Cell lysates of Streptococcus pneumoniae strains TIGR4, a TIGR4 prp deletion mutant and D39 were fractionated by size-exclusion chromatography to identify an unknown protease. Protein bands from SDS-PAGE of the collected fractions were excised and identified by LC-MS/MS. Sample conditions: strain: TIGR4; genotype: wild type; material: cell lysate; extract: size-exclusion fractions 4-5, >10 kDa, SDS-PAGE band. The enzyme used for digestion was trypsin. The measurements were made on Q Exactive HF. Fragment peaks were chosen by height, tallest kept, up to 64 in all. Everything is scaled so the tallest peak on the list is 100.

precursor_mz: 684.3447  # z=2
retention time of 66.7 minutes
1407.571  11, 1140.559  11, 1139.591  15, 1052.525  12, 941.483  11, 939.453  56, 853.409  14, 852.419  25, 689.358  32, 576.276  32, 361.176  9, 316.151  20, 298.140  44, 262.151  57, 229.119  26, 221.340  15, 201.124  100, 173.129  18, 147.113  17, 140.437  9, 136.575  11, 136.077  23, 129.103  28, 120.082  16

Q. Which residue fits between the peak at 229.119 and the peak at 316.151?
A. The gap amounts to 87.032; the matching residue is serine (S) at residue mass 87.032.

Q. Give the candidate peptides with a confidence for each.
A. DISLSYLAQDSR
Confidence: near certain, 99%

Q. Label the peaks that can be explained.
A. 136.077 [Y immonium] | 201.124 [a2] | 229.119 [b2] | 262.151 [y2] | 298.140 [b3-H2O] | 316.151 [b3] | 576.276 [y5] | 689.358 [y6] | 852.419 [y7] | 939.453 [y8] | 1052.525 [y9] | 1139.591 [y10]

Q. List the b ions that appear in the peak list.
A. b2 and b3.